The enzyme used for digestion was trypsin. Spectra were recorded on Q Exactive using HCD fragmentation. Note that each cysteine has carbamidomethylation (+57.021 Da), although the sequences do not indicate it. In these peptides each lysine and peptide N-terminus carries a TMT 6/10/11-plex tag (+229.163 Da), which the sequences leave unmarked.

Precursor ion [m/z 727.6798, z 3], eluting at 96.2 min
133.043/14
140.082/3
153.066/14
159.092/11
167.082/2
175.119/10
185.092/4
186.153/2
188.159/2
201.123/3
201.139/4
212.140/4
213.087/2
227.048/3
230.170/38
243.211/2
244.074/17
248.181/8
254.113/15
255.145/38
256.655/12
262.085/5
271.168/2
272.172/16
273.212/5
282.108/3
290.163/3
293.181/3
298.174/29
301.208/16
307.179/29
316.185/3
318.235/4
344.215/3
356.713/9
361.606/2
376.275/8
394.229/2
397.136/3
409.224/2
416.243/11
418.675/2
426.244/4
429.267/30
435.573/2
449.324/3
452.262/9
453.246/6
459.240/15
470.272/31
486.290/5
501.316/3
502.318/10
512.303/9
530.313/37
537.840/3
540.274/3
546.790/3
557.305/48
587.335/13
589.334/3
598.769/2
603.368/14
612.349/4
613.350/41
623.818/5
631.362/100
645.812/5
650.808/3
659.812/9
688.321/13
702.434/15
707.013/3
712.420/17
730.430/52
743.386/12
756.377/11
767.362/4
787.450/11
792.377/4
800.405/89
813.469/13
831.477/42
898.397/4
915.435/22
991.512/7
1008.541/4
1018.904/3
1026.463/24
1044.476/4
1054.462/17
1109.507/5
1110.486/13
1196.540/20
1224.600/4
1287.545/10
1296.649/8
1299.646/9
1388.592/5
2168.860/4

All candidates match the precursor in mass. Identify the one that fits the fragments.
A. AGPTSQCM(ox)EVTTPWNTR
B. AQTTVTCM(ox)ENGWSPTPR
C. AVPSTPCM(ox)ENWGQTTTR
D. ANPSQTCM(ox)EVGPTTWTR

Option B, AQTTVTCM(ox)ENGWSPTPR. Matches (b and y ions) = 2 for A, 13 for B, 2 for C and 4 for D.

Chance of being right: 99%
Ions assigned: 133.043 (immonium C(cam)), 159.092 (immonium W), 167.082 (int SP-H2O), 175.119 (y1), 185.092 (int SP), 201.123 (int TV), 230.170 (cleaved tag), 244.074 (int TC-H2O), 255.145 (y2-NH3), 262.085 (int TC), 272.172 (y2), 273.212 (a1), 301.208 (b1), 429.267 (b2), 452.262 (y4-H2O), 453.246 (y4-NH3), 470.272 (y4), 502.318 (a3), 512.303 (b3-H2O), 530.313 (b3), 540.274 (y5-NH3), 557.305 (y5), 603.368 (a4), 613.350 (b4-H2O), 631.362 (b4), 702.434 (a5), 712.420 (b5-H2O), 730.430 (b5), 743.386 (y6), 800.405 (y7), 813.469 (b6-H2O), 831.477 (b6), 991.512 (b7), 1026.463 (y9-NH3)